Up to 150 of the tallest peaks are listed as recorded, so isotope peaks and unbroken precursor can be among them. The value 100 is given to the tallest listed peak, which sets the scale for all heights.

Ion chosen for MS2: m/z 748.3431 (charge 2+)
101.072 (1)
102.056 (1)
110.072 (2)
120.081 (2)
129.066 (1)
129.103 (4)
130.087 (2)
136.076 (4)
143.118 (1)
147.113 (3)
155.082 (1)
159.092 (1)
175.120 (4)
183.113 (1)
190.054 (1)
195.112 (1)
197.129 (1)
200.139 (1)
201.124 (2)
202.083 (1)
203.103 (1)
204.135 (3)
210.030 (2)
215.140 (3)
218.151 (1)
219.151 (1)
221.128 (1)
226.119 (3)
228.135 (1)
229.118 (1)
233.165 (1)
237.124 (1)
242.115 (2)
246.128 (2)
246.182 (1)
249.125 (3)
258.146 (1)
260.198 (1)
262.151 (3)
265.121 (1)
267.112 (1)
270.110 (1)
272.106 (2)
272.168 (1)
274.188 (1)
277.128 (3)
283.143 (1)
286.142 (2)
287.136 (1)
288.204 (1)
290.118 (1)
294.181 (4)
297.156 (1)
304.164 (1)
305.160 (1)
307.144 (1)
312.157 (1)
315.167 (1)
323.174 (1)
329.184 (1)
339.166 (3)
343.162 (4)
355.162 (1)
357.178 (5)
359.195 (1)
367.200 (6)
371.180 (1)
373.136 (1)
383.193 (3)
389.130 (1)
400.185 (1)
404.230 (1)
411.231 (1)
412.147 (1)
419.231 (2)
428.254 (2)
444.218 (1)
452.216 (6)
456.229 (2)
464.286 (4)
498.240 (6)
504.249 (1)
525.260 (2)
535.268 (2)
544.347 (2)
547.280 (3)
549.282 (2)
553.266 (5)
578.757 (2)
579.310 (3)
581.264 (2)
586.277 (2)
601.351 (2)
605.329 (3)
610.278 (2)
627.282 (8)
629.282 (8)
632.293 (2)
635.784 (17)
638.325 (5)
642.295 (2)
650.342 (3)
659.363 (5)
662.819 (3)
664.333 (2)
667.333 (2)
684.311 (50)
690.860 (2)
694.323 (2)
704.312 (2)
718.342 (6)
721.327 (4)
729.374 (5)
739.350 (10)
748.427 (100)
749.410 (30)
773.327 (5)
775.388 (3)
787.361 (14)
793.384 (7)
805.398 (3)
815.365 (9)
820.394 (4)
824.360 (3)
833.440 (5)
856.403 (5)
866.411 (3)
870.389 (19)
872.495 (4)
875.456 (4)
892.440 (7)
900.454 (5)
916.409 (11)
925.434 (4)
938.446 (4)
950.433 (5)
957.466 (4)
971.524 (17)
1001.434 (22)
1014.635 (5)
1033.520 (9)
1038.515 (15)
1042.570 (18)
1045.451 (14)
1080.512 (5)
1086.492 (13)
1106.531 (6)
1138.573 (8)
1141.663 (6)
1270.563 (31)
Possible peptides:
1. GAPPQETWMMYGK (99%)
Modifications: none
Calculated monoisotopic mass: 1494.6636 Da
Precursor error: +5.4 ppm
Explained intensity: 27%
Backbone bonds with an ion: 11 of 12
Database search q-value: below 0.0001
Species: Toxoplasma gondii
Neutral mass: 1494.672 Da
Residues the ladder does not order: G1-A2
Fragment annotation: 684.311 (y11++), 1270.563 (y10+), 635.784 (y10++), 1045.451 (y8+), 916.409 (y7+), 815.365 (y6+), 629.282 (y5+), 452.216 (internal PPQE), 367.200 (y3+), 498.240 (y4+), 553.266 (internal PPQET), 773.327 (internal PQETWM), 136.076 (Imm-Y), 129.103 (y1-H2O+), 204.135 (y2+), 147.113 (y1+), 226.119 (b3+), 642.295 (internal PQETW), 130.087 (y1-NH3+), 355.162 (internal PQE), 323.174 (b4+), 159.092 (Imm-W), 101.072 (a2+), 305.160 (b4-H2O+), 129.066 (b2+), 102.056 (Imm-E)

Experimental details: Species in the dataset: Homo sapiens and Toxoplasma gondii RH. Sample details: strain: RH AP2XII-1 mAID / AP2XI-2 mAID; material: infected human foreskin fibroblast cells; genotype: AP2XII-1 and AP2XI-2 conditional double knockdown (auxin-inducible degron); treatment: indole-3-acetic acid (AP2 depletion); time: 48 h; medium: DMEM with 10% fetal bovine serum. Enzyme: trypsin. Measured on Q Exactive HF.